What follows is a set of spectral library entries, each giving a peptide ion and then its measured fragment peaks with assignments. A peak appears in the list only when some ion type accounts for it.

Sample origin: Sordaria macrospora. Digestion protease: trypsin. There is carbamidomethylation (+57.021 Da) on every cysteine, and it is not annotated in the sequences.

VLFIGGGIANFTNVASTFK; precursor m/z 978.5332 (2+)
mz:147.112 int:0.135 (y1+)
mz:185.165 int:0.271 (a2+)
mz:213.160 int:0.676 (b2+)
mz:233.165 int:0.233 (int(LF-CO))
mz:261.159 int:0.130 (int(LF))
mz:360.228 int:0.612 (b3+)
mz:482.261 int:0.163 (y4+)
mz:553.298 int:0.261 (y5+)
mz:766.410 int:0.146 (y7+)
mz:867.459 int:0.262 (y8+)
mz:1014.527 int:0.217 (y9+)
mz:1128.570 int:0.455 (y10+)
mz:1199.602 int:1.000 (y11+)
mz:1312.687 int:0.179 (y12+)
mz:1369.706 int:0.247 (y13+)
mz:1426.743 int:0.353 (y14+)
mz:1483.750 int:0.991 (y15+)
mz:1596.830 int:0.239 (y16+)
Posterior probability: 99%

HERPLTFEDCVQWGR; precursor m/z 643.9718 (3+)
mz:133.042 int:0.116 (Imm-C(cam))
mz:175.119 int:0.201 (y1+)
mz:232.140 int:0.256 (y2+)
mz:239.114 int:0.110 (a2+)
mz:249.124 int:0.111 (int(TF))
mz:267.108 int:0.174 (b2+)
mz:317.177 int:0.238 (b5++)
mz:367.699 int:0.134 (b6++)
mz:418.220 int:0.685 (y3+)
mz:423.209 int:0.144 (b3+)
mz:432.231 int:0.127 (b7-H2O++)
mz:441.234 int:0.168 (b7++)
mz:505.757 int:0.265 (b8++)
mz:528.266 int:0.116 (y4-H2O+)
mz:529.255 int:0.213 (y4-NH3+)
mz:546.280 int:1.000 (y4+)
mz:563.270 int:0.543 (b9++)
mz:633.344 int:0.153 (b5+)
mz:716.382 int:0.407 (b6-H2O+)
mz:734.393 int:0.211 (b6+)
mz:805.378 int:0.792 (y6+)
mz:832.403 int:0.216 (y13++)
mz:881.461 int:0.251 (b7+)
mz:896.923 int:0.569 (y14++)
mz:920.403 int:0.990 (y7+)
mz:1010.504 int:0.268 (b8+)
mz:1031.426 int:0.117 (y8-H2O+)
mz:1049.446 int:0.544 (y8+)
mz:1125.536 int:0.452 (b9+)
mz:1196.509 int:0.257 (y9+)
Posterior probability: 99%

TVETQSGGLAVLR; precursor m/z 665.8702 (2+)
mz:102.055 int:0.039 (Imm-E)
mz:173.128 int:0.899 (a2+)
mz:175.119 int:0.119 (y1+)
mz:201.123 int:0.465 (b2+)
mz:213.087 int:0.094 (int(ET-H2O))
mz:231.097 int:0.039 (int(ET))
mz:288.203 int:0.130 (y2+)
mz:330.165 int:0.139 (b3+)
mz:387.272 int:0.085 (y3+)
mz:413.202 int:0.047 (b4-H2O+)
mz:431.212 int:0.040 (b4+)
mz:441.762 int:0.083 (y9-H2O++)
mz:458.308 int:0.187 (y4+)
mz:571.391 int:0.044 (y5+)
mz:628.412 int:0.136 (y6+)
mz:685.434 int:0.511 (y7+)
mz:772.466 int:1.000 (y8+)
mz:882.512 int:0.051 (y9-H2O+)
mz:883.496 int:0.095 (y9-NH3+)
mz:900.526 int:0.401 (y9+)
mz:1001.573 int:0.572 (y10+)
mz:1112.606 int:0.127 (y11-H2O+)
mz:1130.618 int:0.636 (y11+)
Posterior probability: 99%

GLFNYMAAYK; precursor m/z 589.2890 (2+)
mz:84.081 int:0.077 (Imm-K-NH3)
mz:86.097 int:0.356 (Imm-L/I)
mz:87.055 int:0.036 (Imm-N)
mz:120.081 int:1.000 (Imm-F)
mz:129.102 int:0.098 (y1-H2O+)
mz:130.087 int:0.059 (y1-NH3+)
mz:136.076 int:0.110 (Imm-Y)
mz:143.118 int:0.637 (a2+)
mz:147.113 int:0.125 (y1+)
mz:171.113 int:0.178 (b2+)
mz:250.118 int:0.037 (int(NY-CO))
mz:262.119 int:0.179 (int(FN))
mz:274.121 int:0.058 (int(MAA))
mz:278.113 int:0.051 (int(NY))
mz:310.176 int:0.177 (y2+)
mz:366.148 int:0.039 (int(YMA))
mz:381.213 int:0.157 (y3+)
mz:425.181 int:0.055 (int(FNY))
mz:437.184 int:0.041 (int(YMAA))
mz:452.250 int:0.220 (y4+)
mz:480.192 int:0.049 (int(NYMA))
mz:583.291 int:0.233 (y5+)
mz:746.354 int:0.333 (y6+)
mz:843.372 int:0.078 (y7-NH3+)
mz:860.395 int:0.304 (y7+)
mz:1007.463 int:0.204 (y8+)
Posterior probability: 99%